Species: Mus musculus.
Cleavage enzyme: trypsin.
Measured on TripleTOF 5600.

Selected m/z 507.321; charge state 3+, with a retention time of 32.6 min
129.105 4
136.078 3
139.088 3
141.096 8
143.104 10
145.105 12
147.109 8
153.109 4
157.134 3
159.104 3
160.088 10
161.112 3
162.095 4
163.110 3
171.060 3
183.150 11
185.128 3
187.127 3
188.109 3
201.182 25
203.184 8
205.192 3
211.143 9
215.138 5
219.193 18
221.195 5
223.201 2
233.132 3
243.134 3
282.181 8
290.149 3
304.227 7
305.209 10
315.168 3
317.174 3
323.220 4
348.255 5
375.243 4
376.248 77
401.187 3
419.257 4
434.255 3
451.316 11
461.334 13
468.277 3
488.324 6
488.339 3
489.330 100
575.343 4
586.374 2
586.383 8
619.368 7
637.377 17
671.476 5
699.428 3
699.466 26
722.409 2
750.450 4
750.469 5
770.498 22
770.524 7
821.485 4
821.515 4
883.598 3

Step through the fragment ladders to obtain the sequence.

Neutral mass 1518.941 Da (precursor m/z 507.321, 3+).

y series, C-terminal end first, starting from the mass of water plus a proton (19.018):
y1 451.316: +432.298 = K(+304.21)
y? 637.377: +186.061 = perhaps W, or A + D, or E + G (order unknown)
y? 750.469: +113.092 = L/I
End of the y ladder to MH+: 769.48 = a stretch of undetermined residues

The b series goes from the N-terminus, and its starting value is a proton (1.007):
b1 376.248: +375.241 = A with the terminal +304.21
b2 489.330: +113.082 = L/I
b3 586.383: +97.053 = P
b4 699.466: +113.083 = L/I
b5 770.498: +71.032 = A
b6 883.598: +113.100 = L/I
Last b -> MH+ - H2O (whole peptide): 618.34 = a stretch of undetermined residues

So far the sequence reads (+304.21)-ALPLAL(186.061 Da)K(+304.21), with masses in place of the unread parts. L is written for L/I.

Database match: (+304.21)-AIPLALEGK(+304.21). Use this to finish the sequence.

Gap 186.061 -> EG (186.064)
Its calculated mass is 1518.959 Da, and the precursor gives 1518.941.

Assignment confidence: 99%
Fragment assignments:
mz,ion
157.134,int LA-CO
183.150,int IP-CO
185.128,int LA
211.143,int IP
215.138,int LE-CO
243.134,int LE
282.181,int PLA
305.209,intact tag
348.255,a1
376.248,b1
451.316,y1
461.334,a2
489.330,b2
586.383,b3
619.368,y3-H2O
637.377,y3
671.476,a4
699.466,b4
750.469,y4
770.498,b5
821.485,y5
883.598,b6